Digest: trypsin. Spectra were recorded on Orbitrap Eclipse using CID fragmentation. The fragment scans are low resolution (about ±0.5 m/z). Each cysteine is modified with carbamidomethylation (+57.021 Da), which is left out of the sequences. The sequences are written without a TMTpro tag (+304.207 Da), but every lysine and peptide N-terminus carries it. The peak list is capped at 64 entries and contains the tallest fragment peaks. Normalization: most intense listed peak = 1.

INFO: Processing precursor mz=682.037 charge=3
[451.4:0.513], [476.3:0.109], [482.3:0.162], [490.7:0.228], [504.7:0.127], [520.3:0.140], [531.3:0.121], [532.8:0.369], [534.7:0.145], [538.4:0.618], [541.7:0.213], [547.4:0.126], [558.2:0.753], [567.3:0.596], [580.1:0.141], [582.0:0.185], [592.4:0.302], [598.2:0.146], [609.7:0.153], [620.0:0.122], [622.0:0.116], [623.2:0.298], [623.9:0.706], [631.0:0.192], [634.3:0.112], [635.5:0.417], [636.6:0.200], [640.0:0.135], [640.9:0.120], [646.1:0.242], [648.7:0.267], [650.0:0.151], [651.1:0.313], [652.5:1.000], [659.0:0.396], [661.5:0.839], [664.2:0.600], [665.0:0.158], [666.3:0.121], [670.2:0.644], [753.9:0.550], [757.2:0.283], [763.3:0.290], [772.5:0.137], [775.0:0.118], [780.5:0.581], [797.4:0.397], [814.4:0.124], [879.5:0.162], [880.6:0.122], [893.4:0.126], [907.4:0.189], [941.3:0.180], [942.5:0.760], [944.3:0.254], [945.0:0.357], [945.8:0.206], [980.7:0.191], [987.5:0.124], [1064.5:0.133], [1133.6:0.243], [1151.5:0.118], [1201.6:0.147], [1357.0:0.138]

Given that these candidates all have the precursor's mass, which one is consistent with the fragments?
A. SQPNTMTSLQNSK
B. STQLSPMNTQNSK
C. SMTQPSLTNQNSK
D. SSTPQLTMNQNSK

SQPNTMTSLQNSK, option A. b and y ions matched: 12 for A, 4 for B, 6 for C and 6 for D.

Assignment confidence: almost certain, 99%
Peak assignments: 451.4 (y1), 538.4 (y2), 652.5 (y3), 780.5 (y4), 980.7 (y6), 541.7 (y7^2+), 520.3 (b2), 1064.5 (b7), 532.8 (b7^2+), 1151.5 (b8), 753.9 (b11^2+), 797.4 (b12^2+), 814.4 (b5-18), 1133.6 (b8-18), 567.3 (b8-18^2+), 623.9 (b9-18^2+), 763.3 (y11^2+ or y4-17)